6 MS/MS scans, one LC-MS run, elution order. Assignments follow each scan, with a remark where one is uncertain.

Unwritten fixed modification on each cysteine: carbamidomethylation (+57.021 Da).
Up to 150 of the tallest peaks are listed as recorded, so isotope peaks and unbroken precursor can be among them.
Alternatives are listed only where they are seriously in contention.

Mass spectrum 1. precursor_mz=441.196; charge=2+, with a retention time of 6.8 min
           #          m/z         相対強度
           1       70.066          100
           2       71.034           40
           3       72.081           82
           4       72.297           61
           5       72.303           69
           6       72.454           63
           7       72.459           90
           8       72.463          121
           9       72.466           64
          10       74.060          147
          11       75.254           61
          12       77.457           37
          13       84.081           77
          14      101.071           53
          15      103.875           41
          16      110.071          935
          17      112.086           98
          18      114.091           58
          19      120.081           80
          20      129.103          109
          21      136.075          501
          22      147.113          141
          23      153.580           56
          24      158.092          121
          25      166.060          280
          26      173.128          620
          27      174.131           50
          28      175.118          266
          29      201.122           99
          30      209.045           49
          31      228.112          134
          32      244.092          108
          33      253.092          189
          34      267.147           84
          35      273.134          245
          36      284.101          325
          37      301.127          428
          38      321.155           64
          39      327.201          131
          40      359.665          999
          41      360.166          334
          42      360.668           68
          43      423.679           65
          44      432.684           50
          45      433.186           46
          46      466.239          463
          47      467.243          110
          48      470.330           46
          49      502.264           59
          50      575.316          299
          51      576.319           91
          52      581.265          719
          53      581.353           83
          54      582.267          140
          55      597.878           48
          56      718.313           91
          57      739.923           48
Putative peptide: unassigned
Measured neutral mass: 880.377 Da

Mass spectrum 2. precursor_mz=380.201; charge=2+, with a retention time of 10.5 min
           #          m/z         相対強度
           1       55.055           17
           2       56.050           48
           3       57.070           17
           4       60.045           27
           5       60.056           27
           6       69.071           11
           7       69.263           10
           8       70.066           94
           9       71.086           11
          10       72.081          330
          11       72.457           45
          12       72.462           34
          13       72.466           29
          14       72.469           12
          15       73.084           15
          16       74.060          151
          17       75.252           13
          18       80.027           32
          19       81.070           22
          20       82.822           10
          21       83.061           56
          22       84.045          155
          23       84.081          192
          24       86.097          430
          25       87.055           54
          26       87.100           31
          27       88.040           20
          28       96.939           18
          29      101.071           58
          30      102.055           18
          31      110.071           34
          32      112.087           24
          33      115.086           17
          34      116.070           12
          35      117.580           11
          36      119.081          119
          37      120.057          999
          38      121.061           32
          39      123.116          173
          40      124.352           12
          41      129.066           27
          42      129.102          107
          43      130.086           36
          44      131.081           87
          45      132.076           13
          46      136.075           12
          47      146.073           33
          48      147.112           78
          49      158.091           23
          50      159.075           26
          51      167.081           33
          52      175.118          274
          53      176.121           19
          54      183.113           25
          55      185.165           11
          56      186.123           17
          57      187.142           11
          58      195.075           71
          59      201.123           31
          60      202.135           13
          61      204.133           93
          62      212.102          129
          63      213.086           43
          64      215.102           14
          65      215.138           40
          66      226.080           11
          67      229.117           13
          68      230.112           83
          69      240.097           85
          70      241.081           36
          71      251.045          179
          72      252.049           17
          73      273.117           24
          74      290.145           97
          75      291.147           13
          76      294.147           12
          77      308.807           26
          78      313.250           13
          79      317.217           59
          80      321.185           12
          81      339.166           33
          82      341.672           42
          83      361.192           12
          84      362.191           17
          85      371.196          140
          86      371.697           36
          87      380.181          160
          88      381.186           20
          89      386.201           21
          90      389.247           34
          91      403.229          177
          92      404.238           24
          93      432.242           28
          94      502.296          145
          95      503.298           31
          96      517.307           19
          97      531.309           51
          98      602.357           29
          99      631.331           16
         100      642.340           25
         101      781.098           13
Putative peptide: QEGQLGK
Confidence in the match: 0.35
Alternative assignments: QGEQLGK (confidence 0.15); something unlisted (confidence 0.50)
Measured neutral mass: 758.387 Da
Assigned peaks, taking the likeliest candidate:
* 86.10 = immonium L/I
* 84.08 = immonium K-NH3
* 84.05 = immonium E-H2O
* 502.30 = y5
* 371.20 = precursor-H2O^2
* 129.10 = y1-H2O
* 204.13 = y2
* 240.10 = b2-H2O
* 230.11 = a2
* 147.11 = y1
* 317.22 = y3
* 101.07 = a1
* 130.09 = y1-NH3
* 241.08 = b2-NH3
* 371.70 = precursor-H2O^2 iso1
* 503.30 = y5 iso1
* 87.10 = immonium L/I iso1
* 102.06 = immonium E
* 186.12 = y2-H2O

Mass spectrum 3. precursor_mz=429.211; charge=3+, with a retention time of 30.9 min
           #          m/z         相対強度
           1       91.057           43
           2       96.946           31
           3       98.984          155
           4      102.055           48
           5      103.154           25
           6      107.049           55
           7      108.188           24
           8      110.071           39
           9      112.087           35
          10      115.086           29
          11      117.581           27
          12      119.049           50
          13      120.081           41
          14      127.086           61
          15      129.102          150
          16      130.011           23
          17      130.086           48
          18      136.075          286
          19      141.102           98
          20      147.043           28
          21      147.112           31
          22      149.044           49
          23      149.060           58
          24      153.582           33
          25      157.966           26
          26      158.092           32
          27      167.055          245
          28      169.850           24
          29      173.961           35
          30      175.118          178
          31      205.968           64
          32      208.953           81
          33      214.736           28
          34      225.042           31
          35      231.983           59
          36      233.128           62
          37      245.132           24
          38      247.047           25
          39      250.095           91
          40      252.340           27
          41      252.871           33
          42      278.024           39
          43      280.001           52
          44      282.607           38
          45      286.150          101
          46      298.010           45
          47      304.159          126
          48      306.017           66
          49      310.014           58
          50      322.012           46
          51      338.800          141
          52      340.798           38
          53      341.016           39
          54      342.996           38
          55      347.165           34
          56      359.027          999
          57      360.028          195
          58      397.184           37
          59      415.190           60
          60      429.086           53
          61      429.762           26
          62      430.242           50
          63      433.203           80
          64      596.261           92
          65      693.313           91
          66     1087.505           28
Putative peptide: unidentified
Measured neutral mass: 1284.611 Da

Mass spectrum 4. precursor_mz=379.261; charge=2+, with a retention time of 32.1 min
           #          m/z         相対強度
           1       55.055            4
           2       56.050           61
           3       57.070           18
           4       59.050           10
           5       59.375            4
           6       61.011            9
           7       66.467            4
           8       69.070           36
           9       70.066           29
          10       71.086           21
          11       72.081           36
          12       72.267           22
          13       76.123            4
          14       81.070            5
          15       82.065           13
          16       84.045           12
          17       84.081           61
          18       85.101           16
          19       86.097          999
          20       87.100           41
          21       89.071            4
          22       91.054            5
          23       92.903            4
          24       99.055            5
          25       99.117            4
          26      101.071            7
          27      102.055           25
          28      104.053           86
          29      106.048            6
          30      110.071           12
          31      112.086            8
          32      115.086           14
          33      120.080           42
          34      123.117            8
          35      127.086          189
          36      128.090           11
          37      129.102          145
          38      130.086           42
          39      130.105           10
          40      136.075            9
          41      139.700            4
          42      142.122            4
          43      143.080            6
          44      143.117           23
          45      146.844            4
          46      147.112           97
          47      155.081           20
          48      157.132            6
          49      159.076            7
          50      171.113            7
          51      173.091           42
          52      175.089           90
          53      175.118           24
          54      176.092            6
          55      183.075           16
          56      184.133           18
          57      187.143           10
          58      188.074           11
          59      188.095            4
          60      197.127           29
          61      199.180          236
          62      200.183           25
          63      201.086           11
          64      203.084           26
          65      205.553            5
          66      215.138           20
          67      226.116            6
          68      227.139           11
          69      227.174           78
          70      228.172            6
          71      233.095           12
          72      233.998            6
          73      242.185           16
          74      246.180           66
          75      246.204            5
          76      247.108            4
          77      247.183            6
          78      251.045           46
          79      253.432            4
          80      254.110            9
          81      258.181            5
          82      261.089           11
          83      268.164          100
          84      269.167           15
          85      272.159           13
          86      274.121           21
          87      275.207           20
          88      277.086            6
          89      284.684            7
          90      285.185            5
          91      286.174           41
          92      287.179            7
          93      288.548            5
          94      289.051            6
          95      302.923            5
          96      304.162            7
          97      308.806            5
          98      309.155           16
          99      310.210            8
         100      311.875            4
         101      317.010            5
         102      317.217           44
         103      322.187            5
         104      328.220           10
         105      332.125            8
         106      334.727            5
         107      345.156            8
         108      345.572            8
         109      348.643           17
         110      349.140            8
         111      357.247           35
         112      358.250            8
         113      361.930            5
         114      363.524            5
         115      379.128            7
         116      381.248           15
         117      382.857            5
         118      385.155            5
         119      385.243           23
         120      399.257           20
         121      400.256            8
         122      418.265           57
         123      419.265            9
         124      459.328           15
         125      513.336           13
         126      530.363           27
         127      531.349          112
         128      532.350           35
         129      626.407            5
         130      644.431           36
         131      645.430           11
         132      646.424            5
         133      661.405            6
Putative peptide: ILLTAVK
Confidence in the match: 0.95
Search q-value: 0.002
Protein's organism: Nitrospira moscoviensis
Measured neutral mass: 756.507 Da
Assigned peaks:
* 86.10 = immonium L/I
* 199.18 = a2
* 129.10 = y1-H2O
* 531.35 = y5
* 268.16 = int(LTA-H2O)
* 147.11 = y1
* 227.17 = b2
* 246.18 = y2
* 84.08 = immonium K-NH3
* 418.27 = y4
* 317.22 = y3
* 173.09 = int(TA)
* 130.09 = y1-NH3
* 286.17 = int(LTA)
* 87.10 = immonium L/I iso1
* 644.43 = y6
* 72.08 = immonium V
* 532.35 = y5 iso1
* 197.13 = int(LT-H2O)
* 200.18 = a2 iso1
* 385.24 = int(LTAV)
* 143.12 = int(AV-CO)
* 155.08 = int(TA-H2O)
* 215.14 = int(LT)
* 399.26 = int(LLTA)
* 269.17 = int(LTA-H2O) iso1
* 272.16 = int(TAV)
* 513.34 = y5-H2O
* 645.43 = y6 iso1
* 328.22 = int(LLT)
* 130.11 = y1-H2O iso1
* 187.14 = int(LT-CO)
* 419.27 = y4 iso1
* 400.26 = y4-H2O
* 310.21 = int(LLT-H2O)
* 171.11 = int(AV)
* 287.18 = int(LTA) iso1
* 228.17 = y2-H2O
* 247.18 = y2 iso1

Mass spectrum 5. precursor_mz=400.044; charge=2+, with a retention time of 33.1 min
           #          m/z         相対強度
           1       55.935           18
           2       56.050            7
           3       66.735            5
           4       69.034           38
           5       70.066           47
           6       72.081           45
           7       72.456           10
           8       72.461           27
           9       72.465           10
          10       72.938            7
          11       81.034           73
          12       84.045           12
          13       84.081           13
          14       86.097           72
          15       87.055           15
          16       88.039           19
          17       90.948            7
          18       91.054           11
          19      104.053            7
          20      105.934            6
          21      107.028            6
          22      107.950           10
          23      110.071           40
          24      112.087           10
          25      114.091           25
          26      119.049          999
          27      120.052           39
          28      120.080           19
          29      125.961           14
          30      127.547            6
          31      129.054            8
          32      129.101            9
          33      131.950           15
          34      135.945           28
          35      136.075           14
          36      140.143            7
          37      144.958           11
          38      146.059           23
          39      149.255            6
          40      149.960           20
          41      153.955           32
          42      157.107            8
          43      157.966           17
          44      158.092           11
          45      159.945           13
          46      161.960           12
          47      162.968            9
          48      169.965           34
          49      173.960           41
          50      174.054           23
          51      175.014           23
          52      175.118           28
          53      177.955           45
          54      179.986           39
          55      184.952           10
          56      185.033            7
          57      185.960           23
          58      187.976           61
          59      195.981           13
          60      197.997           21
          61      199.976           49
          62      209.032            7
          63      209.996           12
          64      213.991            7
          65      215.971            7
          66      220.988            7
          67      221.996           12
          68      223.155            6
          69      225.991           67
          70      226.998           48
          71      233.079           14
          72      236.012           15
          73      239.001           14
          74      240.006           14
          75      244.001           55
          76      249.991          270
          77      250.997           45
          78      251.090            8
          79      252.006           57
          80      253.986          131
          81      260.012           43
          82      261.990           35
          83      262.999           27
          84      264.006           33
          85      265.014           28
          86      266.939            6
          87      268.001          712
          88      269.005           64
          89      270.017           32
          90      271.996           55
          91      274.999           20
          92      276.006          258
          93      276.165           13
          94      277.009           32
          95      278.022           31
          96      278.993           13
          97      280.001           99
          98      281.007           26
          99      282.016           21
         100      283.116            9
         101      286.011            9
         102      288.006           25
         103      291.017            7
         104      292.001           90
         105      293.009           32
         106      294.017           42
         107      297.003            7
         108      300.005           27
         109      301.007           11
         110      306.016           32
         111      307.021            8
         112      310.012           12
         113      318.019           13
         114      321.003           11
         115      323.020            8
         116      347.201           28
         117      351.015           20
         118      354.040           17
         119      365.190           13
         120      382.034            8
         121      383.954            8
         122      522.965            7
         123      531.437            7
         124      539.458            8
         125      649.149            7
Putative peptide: unassigned
Measured neutral mass: 798.073 Da

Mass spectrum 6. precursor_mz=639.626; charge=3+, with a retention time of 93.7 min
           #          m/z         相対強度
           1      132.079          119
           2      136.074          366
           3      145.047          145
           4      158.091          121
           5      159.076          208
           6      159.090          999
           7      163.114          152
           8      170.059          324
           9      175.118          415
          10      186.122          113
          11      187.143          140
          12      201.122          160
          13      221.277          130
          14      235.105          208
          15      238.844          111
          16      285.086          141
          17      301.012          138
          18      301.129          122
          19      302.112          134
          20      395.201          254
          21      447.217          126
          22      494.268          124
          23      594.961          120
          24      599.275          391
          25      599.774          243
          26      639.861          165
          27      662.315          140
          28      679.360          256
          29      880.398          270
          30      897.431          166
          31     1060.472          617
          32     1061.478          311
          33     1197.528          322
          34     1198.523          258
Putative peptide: unassigned
Measured neutral mass: 1915.856 Da

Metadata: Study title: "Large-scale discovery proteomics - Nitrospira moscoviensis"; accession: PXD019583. The sample analysed here came from Nitrospira moscoviensis. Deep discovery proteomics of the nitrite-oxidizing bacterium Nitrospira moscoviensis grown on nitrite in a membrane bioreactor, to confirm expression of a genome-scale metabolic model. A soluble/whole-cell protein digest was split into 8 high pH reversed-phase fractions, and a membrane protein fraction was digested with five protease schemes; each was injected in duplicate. Experimental condition: run type: fraction series; strain: M-1; genome: NZ_CP011801.1; material: cells; medium: NOB mineral salts medium with nitrite; setting: membrane bioreactor, steady state; extract: soluble protein fraction, high pH reversed-phase fractionated; fraction: high pH fraction 8. Proteolysis: trypsin. Spectra were acquired on Q Exactive.